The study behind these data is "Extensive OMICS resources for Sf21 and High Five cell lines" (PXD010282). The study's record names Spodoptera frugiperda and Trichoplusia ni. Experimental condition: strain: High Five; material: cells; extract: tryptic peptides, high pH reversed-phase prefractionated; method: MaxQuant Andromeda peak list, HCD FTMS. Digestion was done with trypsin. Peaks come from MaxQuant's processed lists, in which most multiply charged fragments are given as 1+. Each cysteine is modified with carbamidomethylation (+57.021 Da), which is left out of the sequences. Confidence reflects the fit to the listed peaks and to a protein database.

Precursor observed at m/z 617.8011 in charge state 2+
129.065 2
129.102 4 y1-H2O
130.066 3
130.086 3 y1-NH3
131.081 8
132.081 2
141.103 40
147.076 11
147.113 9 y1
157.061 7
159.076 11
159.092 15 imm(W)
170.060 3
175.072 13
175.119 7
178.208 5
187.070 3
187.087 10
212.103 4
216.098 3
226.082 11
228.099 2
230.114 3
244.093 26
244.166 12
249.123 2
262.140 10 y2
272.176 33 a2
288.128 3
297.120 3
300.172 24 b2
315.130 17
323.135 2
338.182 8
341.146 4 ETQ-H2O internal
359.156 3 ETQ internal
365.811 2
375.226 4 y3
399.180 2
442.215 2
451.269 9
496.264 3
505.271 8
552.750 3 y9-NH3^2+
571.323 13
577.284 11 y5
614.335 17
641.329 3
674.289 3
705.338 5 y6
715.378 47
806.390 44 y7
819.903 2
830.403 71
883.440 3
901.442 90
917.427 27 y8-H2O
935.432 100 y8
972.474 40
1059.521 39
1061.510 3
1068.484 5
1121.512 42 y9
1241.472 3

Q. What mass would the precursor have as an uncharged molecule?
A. The value is 1233.588 Da, the product of (m/z − 1.00728) and 2.

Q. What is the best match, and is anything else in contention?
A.
- IWETQSDIDK: 99%

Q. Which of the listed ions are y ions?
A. y1, y2, y3, y5, y6, y7, y8 and y9.

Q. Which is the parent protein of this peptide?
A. polynucleotide adenylyltransferase (SFRICE_013507, A0A2H1VDA3, Spodoptera frugiperda), residues 23 to 32; it is shared, with other genes numbering 1.

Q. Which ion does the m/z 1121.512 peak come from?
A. Assignment for m/z 1121.512: y9, i.e. the last 9 residues (WETQSDIDK), charge 1+.

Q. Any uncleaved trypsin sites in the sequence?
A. None.